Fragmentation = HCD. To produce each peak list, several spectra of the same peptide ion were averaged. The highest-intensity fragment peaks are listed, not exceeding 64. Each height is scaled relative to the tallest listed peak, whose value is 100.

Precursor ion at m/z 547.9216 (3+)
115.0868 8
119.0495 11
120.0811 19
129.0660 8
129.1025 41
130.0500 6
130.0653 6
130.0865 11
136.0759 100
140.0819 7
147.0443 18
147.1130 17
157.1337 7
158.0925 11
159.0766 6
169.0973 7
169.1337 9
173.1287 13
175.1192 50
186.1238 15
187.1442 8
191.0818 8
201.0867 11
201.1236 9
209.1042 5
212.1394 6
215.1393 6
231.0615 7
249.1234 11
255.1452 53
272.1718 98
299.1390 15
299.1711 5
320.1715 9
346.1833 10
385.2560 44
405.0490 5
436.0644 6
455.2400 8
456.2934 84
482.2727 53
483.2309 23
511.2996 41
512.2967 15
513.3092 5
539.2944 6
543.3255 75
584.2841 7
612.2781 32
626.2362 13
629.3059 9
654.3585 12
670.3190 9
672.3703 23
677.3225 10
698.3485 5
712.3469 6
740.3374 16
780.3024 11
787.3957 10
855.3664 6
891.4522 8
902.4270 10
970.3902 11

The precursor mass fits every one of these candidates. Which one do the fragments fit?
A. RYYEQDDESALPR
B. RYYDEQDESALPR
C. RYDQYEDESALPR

Option A.

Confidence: 99%
Explained peaks: imm. Y (136.0759); y(2) (272.1718); y(4) (456.2934); y(5) (543.3255); y(2)-NH3 (255.1452); y(1) (175.1192); y(3) (385.2560); b(4) (612.2781); b(3) (483.2309); y(6) (672.3703); b(5) (740.3374); y(6)-H2O (654.3585); y(1)-NH3 (158.0925); b(7) (970.3902); y(7) (787.3957); y(8) (902.4270); b(2) (320.1715); a(3) (455.2400); a(4) (584.2841); internal DD (231.0615); internal SA (159.0766); b(6) (855.3664); a(5) (712.3469)